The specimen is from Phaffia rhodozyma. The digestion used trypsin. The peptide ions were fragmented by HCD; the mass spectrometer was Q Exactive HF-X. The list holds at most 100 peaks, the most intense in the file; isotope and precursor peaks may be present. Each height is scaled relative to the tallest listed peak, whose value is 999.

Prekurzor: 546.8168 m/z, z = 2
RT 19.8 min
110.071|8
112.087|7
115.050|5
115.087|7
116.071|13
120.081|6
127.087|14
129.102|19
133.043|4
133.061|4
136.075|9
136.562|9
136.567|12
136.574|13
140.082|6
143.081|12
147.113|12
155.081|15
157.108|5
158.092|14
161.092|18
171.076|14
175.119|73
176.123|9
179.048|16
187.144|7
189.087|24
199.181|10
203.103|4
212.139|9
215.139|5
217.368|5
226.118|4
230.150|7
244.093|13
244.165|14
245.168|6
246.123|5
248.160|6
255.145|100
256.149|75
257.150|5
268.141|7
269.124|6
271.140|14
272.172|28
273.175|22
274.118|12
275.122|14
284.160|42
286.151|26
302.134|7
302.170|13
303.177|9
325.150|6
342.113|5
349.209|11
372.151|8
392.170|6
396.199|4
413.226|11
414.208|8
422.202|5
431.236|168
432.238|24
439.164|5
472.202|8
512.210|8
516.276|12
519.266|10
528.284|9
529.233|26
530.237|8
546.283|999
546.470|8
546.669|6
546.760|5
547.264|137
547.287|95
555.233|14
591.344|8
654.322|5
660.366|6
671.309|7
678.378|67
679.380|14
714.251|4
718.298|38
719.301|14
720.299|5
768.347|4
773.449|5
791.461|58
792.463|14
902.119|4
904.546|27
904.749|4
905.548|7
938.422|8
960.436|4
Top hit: STLLSK(gg)TTK (prob. 99%)
Modifications: a diglycine remnant of ubiquitin on K6 | Elemental formula: C46H85N13O17 | Calculated mass: 1091.6186 Da | Cleavages seen: 7 of 8
Ions assigned: 129.102 y1-H2O, 147.113 y1, 161.092 a2, 171.076 b2-H2O, 189.087 b2, 230.150 y2-H2O, 248.160 y2, 284.160 b3-H2O, 302.170 b3, 349.209 y3, 591.344 y4, 660.366 y5-H2O, 678.378 y5, 679.380 y5 isotope, 773.449 y6-H2O, 791.461 y6, 792.463 y6 isotope, 904.546 y7, 905.548 y7 isotope